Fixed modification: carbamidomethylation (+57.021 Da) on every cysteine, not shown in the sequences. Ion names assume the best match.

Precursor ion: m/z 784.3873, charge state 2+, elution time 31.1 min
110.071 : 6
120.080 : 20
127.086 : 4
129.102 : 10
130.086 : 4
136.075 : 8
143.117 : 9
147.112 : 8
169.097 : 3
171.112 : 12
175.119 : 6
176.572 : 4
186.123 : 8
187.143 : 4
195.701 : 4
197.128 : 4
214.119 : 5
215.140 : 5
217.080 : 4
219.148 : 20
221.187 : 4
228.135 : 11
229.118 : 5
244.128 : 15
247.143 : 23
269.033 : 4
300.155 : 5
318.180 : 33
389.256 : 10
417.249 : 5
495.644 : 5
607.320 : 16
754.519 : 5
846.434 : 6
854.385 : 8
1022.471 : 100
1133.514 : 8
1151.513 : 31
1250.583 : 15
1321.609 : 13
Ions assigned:
  175.119 y1
  607.320 y5
  854.385 y7
  1022.471 y9
  1151.513 y10
  1250.583 y11
  1321.609 y12
  247.143 b2
  318.180 b3
  417.249 b4
  219.148 a2
  389.256 a4
  143.117 internal-VA-CO
  169.097 internal-PA
  171.112 internal-VA
  229.118 internal-VE
  300.155 internal-AVE
  120.080 Imm-F
Peptide candidates:
  FVAVEPASCPSFTR	probable, 90%
Chemical formula: C70H106N18O21S
Theoretical neutral mass: 1566.7501 Da
Error: +6.4 ppm
Cleavages seen: 7 of 13
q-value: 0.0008
Protein match: tryptophan synthase (HMP0721_0881, E6MFX0)
Protein positions: 293-306
Organism: Pseudoramibacter alactolyticus
Order not shown by the fragments: F1-V2, P6-A7, S8-C9, P10-T13

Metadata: Species in the dataset: Anaerostipes caccae and Pseudoramibacter alactolyticus. Proteomics of the chain-elongating bacteria Pseudoramibacter alactolyticus and Anaerostipes caccae grown on lactate with added acetate. For P. alactolyticus, the effect of leaving out acetate on the soluble proteome was also tested by comparing cultures grown on lactate with and without acetate. Recorded for this sample: material: cells; time: mid-exponential phase. The enzyme used for digestion was trypsin. Fragmentation was carried out by HCD, with Q Exactive as the instrument.